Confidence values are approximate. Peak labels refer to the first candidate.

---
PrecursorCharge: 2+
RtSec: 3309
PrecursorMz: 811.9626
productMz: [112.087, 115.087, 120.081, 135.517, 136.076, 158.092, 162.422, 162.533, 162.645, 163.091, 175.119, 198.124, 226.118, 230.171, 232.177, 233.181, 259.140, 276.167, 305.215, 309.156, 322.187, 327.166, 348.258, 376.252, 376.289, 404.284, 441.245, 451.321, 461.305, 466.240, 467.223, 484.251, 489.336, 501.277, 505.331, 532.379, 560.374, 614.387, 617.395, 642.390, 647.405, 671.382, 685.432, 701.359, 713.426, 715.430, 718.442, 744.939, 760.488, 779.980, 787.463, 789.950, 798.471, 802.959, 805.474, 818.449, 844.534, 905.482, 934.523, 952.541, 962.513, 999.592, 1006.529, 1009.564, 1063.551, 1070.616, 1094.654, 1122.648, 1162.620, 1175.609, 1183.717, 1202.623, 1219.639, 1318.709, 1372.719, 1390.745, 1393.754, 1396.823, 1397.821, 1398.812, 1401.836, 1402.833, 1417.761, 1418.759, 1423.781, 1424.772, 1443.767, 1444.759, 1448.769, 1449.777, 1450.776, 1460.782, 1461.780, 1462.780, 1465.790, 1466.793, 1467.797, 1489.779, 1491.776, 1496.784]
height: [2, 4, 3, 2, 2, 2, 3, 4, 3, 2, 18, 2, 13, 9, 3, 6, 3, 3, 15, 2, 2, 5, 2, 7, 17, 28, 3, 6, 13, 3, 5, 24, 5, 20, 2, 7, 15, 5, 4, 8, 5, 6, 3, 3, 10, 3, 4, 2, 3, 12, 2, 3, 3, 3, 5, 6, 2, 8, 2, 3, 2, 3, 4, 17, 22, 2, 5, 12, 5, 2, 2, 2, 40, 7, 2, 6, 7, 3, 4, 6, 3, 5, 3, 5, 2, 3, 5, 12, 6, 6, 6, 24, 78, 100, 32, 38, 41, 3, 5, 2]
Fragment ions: 112.09 = imm. R-NH3, 120.08 = imm. F, 158.09 = y1-NH3, 175.12 = y1, 259.14 = y2-NH3, 276.17 = y2, 305.22 = cleaved tag, 309.16 = internal-PQT-H2O, 327.17 = internal-PQT, 376.29 = a1, 404.28 = b1, 461.31 = b2, 484.25 = y4-NH3, 501.28 = y4, 532.38 = a3, 560.37 = b3, 617.40 = b4, 671.38 = y6, 718.44 = b5, 787.46 = b6-H2O, 802.96 = p-H2O^2, 805.47 = b6, 818.45 = y7, 905.48 = y8, 934.52 = b7-H2O, 952.54 = b7, 1006.53 = y9, 1009.56 = b8, 1063.55 = y10, 1094.65 = a9, 1122.65 = b9, 1162.62 = y11, 1202.62 = y12-NH3, 1219.64 = y12
Possible identities:
#1 [TMTpro]-VGVGTSFGLPQTR | 99%
Precursor error: -0.4 ppm | Share of listed intensity explained: 37% | Cleavages seen: 11 of 12 | Source protein: Lipopolysaccharide-responsive and beige-like anchor protein (LRBA, P50851) | Protein positions: 2183-2195 | Measured neutral mass: 1621.911 Da | Residues the ladder does not order: P10-Q11

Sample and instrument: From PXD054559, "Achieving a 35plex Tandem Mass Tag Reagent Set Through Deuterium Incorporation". The sample is from Homo sapiens. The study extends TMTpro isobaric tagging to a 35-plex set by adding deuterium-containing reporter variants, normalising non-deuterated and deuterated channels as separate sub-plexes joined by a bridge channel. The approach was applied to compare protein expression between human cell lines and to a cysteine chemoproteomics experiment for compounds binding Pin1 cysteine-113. Conditions of this sample: material: cells. Protease for the digest: trypsin. Fragmentation mode: HCD.